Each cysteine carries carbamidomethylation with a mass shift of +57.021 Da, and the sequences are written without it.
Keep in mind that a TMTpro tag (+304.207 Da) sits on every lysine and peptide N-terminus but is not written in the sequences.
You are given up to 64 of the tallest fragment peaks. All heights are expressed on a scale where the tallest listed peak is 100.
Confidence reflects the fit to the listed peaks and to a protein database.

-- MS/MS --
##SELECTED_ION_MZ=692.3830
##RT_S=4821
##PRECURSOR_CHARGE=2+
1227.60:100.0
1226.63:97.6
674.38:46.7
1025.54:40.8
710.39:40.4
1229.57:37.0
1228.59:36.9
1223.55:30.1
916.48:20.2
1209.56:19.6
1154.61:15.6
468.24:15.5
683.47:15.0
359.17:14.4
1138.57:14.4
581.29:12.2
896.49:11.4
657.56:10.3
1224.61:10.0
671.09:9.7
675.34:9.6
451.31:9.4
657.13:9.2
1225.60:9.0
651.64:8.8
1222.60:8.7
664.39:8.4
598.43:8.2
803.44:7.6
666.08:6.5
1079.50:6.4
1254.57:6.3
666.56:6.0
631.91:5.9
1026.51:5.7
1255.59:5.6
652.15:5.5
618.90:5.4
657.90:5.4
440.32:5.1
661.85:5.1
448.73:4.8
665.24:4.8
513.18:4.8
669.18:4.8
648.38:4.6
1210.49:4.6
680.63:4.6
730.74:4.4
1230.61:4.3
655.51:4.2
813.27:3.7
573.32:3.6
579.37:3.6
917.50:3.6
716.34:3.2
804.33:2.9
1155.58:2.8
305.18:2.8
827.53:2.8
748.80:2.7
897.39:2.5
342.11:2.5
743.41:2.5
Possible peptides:
  YLEWELAR	near certain
Modifications: only the fixed ones | Elemental formula: C59[13C]7H99N13[15N]2O17 | Monoisotopic mass: 1382.7519 Da | Cleavages seen: 7 of 7 | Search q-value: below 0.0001 | From protein: Polymerase nucleotidyl transferase domain-containing protein (KY5_4163, A0A291QBU9) | Residues: 178-185 | Taxon: Streptomyces formicae | Measured neutral mass: 1382.751 Da | Residues the ladder does not order: none
Fragment ions: 674.38 y5, 1025.54 b5, 710.39 b3, 916.48 y7, 1209.56 b7, 468.24 b1, 683.47 p-H2O^2, 359.17 y3, 1138.57 b6, 581.29 b2, 896.49 b4, 675.34 y5 iso1, 803.44 y6, 1026.51 b5 iso1, 440.32 a1, 1210.49 b7 iso1, 917.50 y7 iso1, 804.33 y6 iso1, 897.39 b4 iso1, 342.11 y3-NH3

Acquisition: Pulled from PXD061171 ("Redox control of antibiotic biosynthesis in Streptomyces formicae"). Species of origin: Streptomyces formicae. The study examines how the formicamycin biosynthetic gene cluster in Streptomyces formicae is regulated by its pathway-specific regulators, including the redox-sensitive MarR-family repressor ForJ. Whole-cell proteomics compared wild type with a forJ deletion mutant grown on solid medium, using TMT16plex multiplexing with high-pH reversed-phase fractionation. Recorded for this sample: material: whole-cell biomass; medium: SFM agar; time: 5 days growth. Proteins were proteolysed with trypsin. Fragmentation: CID; instrument: Orbitrap Eclipse. MS2 resolution: low (0.5 m/z tolerance).